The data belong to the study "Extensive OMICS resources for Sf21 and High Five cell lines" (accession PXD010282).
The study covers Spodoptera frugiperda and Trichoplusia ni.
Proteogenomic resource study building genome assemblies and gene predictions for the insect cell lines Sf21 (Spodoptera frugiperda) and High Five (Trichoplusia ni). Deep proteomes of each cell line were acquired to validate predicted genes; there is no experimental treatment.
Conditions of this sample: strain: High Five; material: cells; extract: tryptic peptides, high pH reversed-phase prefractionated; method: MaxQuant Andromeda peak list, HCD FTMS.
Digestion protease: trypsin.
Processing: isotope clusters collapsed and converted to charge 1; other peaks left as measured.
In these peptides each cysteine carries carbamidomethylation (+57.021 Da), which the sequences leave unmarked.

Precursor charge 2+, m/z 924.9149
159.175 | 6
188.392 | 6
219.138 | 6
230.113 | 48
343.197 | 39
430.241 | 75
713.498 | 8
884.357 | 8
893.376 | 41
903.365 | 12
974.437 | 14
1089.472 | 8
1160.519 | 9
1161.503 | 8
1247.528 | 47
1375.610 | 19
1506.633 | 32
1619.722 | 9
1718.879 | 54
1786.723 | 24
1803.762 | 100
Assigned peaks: 430.241 -> y4 | 974.437 -> y8 | 1089.472 -> y9 | 1160.519 -> y10 | 1247.528 -> y11 | 1375.610 -> y12 | 1506.633 -> y13 | 1619.722 -> y14 | 230.113 -> b2 | 343.197 -> b3
Call: TQLMQSADENWDPTGR (confidence 99%)
PTMs: none | Molecular formula: C76H117N23O29S | Error: +2.4 ppm | Bonds covered: 8 of 15 | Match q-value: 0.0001 | Neutral mass: 1847.815 Da